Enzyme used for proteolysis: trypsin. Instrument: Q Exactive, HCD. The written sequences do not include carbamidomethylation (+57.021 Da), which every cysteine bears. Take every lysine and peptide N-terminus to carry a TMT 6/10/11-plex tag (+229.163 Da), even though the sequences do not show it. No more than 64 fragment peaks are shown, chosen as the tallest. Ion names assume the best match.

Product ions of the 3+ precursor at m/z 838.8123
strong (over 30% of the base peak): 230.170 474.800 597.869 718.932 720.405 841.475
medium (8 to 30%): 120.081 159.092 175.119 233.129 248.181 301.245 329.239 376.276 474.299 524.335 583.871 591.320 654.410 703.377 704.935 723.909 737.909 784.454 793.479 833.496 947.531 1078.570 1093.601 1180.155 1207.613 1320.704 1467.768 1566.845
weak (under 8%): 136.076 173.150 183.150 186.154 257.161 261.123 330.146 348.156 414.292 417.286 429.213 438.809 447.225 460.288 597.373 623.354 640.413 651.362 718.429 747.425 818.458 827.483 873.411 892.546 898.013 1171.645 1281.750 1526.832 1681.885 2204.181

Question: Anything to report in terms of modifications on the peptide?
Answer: No, there is none to report.

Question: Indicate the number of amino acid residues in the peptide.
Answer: 17 amino acid residues.

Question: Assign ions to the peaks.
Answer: 175.119 -> y1 | 460.288 -> y4 | 623.354 -> y5 | 720.405 -> y6 | 833.496 -> y7 | 947.531 -> y8 | 1078.570 -> y9 | 1207.613 -> y10 | 1320.704 -> y11 | 1467.768 -> y12 | 1566.845 -> y13 | 1093.601 -> y16++ | 329.239 -> b1 | 417.286 -> b3++ | 474.800 -> b4++ | 524.335 -> b5++ | 597.869 -> b6++ | 654.410 -> b7++ | 718.932 -> b8++ | 784.454 -> b9++ | 841.475 -> b10++ | 898.013 -> b11++ | 257.161 -> y2-NH3 | 703.377 -> y6-NH3 | 301.245 -> a1 | 233.129 -> internal PY-CO | 261.123 -> internal PY | 330.146 -> internal PYS-H2O | 348.156 -> internal PYS | 447.225 -> internal PYSV | 120.081 -> Imm-F | 136.076 -> Imm-Y | 230.170 -> cleaved tag

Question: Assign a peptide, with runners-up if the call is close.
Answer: VFKDVFLEMNIPYSVVR (confidence 99%)

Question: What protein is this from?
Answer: Complement C5 (C5, P01031), residues 819 to 835.

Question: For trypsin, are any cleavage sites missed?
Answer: 1, C-terminal to K3.

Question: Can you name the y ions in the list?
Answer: y1, y4, y5, y6, y7, y8, y9, y10, y11, y12, y13 and y16.

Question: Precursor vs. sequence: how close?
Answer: The theoretical value, m/z 838.8113, yields a relative error of +1.1 ppm.